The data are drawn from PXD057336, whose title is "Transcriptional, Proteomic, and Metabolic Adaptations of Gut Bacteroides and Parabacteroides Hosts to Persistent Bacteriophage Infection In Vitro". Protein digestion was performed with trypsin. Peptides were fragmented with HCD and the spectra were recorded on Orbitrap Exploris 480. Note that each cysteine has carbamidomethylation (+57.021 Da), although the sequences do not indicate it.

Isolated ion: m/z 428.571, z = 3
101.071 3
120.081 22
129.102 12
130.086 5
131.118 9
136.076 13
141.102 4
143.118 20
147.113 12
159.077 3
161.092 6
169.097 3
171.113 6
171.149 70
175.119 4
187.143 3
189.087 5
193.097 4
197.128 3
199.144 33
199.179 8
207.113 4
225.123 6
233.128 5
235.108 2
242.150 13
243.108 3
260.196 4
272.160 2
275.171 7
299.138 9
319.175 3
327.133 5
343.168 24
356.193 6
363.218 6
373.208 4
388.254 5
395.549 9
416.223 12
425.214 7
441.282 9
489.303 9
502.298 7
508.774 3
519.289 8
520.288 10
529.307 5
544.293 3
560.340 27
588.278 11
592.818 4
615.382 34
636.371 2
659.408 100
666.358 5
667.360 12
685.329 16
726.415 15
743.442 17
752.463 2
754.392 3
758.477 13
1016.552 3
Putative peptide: VPATIN[-17.0265]GKFPEK
Confidence: 35%
Assigned peaks:
Imm-F	120.081
y1-H2O+	129.102
y1-NH3+	130.086
y1+	147.113
b2+	197.128
y3+	373.208
y11+++	395.549
y9++	508.774
y10++	544.293
y11++	592.818